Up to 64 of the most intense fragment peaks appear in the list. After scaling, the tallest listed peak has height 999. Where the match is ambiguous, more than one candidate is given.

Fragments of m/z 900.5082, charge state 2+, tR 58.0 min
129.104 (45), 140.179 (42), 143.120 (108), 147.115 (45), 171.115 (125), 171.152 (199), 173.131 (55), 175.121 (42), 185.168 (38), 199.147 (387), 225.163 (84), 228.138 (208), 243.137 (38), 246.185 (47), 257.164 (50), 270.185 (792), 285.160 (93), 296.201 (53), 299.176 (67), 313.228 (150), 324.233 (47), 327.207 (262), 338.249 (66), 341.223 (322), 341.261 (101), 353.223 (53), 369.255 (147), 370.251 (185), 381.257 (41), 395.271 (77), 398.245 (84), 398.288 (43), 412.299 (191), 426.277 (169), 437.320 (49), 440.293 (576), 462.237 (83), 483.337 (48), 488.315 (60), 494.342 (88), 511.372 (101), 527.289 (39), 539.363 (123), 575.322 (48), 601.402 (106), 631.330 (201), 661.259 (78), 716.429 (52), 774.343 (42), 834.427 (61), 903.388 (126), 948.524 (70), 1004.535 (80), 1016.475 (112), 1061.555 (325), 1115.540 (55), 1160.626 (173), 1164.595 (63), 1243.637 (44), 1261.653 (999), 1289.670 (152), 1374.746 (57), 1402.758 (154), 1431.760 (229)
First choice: VVAVGLPSETMDLEIVK
Match probability: 0.99
Modified residues: none; Chemical formula: C80H138N18O26S; Precursor error: +14.9 ppm; Explained intensity: 55%; Organism: Carnobacterium divergens; Residues the ladder does not order: S8-E9, T10-M11, E14-I15
Fragment assignments: 1261.65 = y11; 270.19 = b3; 199.15 = b2; 341.22 = internal-AVGL; 327.21 = internal-VAVG; 1431.76 = y13; 228.14 = internal-AVG; 631.33 = y11++; 171.15 = a2; 426.28 = b5; 369.26 = b4; 539.36 = b6; 601.40 = y5; 341.26 = y3-H2O; 661.26 = internal-PSETMD; 948.52 = y8; 1164.60 = y10; 488.32 = y4; 1374.75 = y12; 716.43 = y6; 246.19 = y2; 129.10 = y1-H2O; 147.12 = y1; 1243.64 = y11-H2O; 243.14 = internal-LE
Probable co-eluting peptide: LGAGVLEVGGLC(cam)VIGTER, 2+, precursor 900.50. Ions: 171.12 = b2; 175.12 = y1; 299.18 = b4; 398.25 = b5; 462.24 = y4; 575.32 = y5; 834.43 = y7; 1004.54 = y9; 1061.56 = y10; 1160.63 = y11; 1289.67 = y12; 1402.76 = y13

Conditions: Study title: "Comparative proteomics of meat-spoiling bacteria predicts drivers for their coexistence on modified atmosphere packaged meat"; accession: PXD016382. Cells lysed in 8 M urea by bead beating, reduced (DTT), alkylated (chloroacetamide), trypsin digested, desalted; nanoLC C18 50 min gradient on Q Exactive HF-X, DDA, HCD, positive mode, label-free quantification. Conditions of this sample: material: bacterial cells; medium: meat simulation medium; time: exponential growth phase. For digestion, trypsin was used. The mass spectrometer used was Q Exactive HF-X, with HCD as the fragmentation method.